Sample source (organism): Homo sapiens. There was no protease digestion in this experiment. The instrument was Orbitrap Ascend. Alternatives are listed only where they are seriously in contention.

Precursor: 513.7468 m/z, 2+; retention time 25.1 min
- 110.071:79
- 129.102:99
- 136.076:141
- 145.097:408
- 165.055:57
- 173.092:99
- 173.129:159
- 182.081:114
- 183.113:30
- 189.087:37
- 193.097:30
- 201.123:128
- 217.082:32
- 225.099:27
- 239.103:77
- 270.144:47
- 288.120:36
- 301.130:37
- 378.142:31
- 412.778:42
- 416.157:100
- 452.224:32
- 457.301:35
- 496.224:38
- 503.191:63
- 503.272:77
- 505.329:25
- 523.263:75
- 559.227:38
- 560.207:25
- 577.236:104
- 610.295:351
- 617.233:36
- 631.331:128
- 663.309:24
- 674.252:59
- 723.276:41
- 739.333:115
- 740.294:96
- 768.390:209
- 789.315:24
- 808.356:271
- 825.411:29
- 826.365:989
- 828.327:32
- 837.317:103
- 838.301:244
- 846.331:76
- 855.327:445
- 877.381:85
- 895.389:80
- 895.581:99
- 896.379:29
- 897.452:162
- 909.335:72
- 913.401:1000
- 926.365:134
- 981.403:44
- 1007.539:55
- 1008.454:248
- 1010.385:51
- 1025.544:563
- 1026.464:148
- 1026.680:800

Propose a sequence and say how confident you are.
ISSESARNY (confidence 99%)

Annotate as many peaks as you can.
Y immonium = 136.076; a2 = 173.129; y1 = 182.081; b2-H2O = 183.113; b2 = 201.123; b3-H2O = 270.144; y3 = 452.224; y4 = 523.263; y5 = 610.295; y6 = 739.333; y7-H2O = 808.356; y7 = 826.365; y8-H2O = 895.389; y8-NH3 = 896.379; y8 = 913.401
Probable co-eluting peptide: TADYHSNGY/2 at m/z 514.21, with b2 = 173.092; y2 = 239.103; b3 = 288.120; y5 = 577.236; b7 = 789.315; y7 = 855.327; y8 = 926.365